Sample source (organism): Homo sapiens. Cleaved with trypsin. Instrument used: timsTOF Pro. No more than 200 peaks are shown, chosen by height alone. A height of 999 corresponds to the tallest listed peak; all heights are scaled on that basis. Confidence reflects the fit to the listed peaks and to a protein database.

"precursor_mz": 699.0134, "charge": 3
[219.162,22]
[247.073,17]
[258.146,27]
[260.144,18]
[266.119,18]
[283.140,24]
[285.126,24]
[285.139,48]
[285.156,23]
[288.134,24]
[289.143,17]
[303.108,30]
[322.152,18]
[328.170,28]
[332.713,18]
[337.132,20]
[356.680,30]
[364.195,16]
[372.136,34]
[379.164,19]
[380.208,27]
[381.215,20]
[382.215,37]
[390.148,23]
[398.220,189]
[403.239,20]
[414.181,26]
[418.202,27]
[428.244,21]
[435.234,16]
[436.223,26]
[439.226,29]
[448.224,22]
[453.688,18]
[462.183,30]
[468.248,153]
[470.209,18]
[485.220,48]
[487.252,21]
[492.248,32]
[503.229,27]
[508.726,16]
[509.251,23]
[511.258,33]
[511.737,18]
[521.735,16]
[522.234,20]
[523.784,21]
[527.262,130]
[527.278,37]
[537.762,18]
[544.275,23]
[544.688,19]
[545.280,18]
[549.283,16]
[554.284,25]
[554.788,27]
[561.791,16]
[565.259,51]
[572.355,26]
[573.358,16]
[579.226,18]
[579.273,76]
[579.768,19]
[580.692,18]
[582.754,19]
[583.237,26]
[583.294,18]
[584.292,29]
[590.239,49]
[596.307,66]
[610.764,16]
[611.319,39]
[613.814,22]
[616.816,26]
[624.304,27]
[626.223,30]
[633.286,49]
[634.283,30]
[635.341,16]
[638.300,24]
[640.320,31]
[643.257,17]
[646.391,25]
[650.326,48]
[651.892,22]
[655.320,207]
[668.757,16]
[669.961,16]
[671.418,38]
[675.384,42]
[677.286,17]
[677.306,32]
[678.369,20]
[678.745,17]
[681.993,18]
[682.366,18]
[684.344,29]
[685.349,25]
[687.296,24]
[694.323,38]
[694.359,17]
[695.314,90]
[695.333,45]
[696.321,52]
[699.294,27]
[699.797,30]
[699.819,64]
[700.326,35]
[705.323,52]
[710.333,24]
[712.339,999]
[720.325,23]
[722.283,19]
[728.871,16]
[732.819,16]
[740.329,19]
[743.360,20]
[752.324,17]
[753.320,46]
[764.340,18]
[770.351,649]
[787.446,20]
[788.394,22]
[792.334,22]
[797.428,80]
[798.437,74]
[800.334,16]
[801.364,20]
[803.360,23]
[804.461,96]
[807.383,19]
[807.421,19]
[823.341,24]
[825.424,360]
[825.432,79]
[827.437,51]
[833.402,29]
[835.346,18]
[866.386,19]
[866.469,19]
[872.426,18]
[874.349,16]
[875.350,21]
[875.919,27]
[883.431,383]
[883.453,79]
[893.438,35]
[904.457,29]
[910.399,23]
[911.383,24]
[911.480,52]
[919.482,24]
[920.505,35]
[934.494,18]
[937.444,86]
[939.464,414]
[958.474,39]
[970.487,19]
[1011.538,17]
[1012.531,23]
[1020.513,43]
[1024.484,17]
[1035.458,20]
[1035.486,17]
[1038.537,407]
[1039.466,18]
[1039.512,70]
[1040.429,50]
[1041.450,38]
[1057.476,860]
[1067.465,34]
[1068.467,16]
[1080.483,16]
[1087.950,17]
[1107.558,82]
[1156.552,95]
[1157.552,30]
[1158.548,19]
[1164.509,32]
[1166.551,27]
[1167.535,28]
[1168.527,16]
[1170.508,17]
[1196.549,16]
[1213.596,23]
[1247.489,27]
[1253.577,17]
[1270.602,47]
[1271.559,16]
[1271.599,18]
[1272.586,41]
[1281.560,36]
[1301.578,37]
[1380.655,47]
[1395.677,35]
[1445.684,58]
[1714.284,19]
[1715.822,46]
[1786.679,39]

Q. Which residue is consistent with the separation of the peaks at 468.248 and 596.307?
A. Gap 128.059: glutamine (Q), residue mass 128.059.

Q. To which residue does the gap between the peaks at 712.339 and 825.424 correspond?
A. The residue matching the gap of 113.085 is leucine or isoleucine (L/I), residue mass 113.084.

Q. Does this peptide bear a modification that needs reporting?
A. Yes, namely propionamide on C10 and propionamide on C12.

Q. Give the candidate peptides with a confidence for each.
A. HFIEQGINVC(pam)LC(pam)QSYAK - confident, 99%

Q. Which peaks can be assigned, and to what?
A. b2 = 285.139 | internal GIN = 285.156 | b5++ = 328.170 | b6++ = 356.680 | internal C(pam)QS-H2O = 372.136 | internal QSY = 379.164 | b3-H2O = 380.208 | internal C(pam)QS = 390.148 | b3 = 398.220 | internal C(pam)LC(pam) = 462.183 | y4 = 468.248 | internal LC(pam)QS = 503.229 | b4-H2O = 509.251 | b9-NH3++ = 511.258 | b4 = 527.262 | y5-NH3 = 579.273 | y5 = 596.307 | b5-NH3 = 638.300 | b5 = 655.320 | a6 = 684.344 | a6 13C = 685.349 | b6-H2O = 694.323 | b6-NH3 = 695.314 | b6-NH3 13C = 696.321 | b6 = 712.339 | y6-NH3 = 753.320 | y6 = 770.351 | a7 = 797.428 | a7 13C = 798.437 | b7-H2O = 807.421 | b7 = 825.424 | y7 = 883.431 | a8 = 911.480 | b8 = 939.464 | y16-H2O++ = 970.487 | b9-H2O = 1020.513 | b9 = 1038.537 | y8-H2O = 1039.466 | y8 = 1057.476 | y9 = 1156.552 | y9 13C = 1157.552 | y9 13C2 = 1158.548 | y10-NH3 = 1253.577 | y10 = 1270.602 | y10 13C = 1271.599

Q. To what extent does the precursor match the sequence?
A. Error in ppm: +7.5 (calculated m/z 699.0082).

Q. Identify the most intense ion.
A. m/z 712.339: b6, the first 6 residues (HFIEQG), charge 1+.